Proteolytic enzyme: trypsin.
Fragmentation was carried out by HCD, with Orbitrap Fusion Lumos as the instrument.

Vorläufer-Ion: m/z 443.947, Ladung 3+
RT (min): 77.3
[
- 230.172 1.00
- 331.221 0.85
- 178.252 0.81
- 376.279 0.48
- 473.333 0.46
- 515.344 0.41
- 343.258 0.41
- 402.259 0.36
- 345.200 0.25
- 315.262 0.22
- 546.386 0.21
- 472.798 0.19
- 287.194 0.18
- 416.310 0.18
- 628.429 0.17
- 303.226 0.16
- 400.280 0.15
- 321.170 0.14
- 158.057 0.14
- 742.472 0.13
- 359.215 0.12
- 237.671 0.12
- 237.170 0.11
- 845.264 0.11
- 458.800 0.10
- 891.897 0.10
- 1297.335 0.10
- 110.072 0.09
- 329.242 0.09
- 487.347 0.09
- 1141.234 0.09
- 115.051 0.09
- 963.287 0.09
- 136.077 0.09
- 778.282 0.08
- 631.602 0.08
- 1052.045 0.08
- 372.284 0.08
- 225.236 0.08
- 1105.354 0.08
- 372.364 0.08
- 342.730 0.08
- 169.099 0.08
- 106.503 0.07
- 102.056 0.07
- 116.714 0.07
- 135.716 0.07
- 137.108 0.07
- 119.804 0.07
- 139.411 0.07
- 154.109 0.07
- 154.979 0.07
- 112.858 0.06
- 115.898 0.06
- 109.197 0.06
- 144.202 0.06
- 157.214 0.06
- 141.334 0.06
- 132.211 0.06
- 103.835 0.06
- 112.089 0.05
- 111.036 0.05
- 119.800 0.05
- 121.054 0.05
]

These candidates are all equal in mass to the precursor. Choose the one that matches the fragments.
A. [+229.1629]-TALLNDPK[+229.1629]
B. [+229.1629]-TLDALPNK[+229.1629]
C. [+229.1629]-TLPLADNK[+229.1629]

A ([+229.1629]-TALLNDPK[+229.1629]). Matched b and y ions per candidate: 8 for A, 2 for B and 2 for C.

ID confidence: firm, 99%
Identified fragments: 230.172 is tag ion; 237.170 is y2^2; 303.226 is a1; 331.221 is b1; 376.279 is y1; 402.259 is b2; 473.333 is y2; 487.347 is a3; 515.344 is b3; 628.429 is b4; 742.472 is b5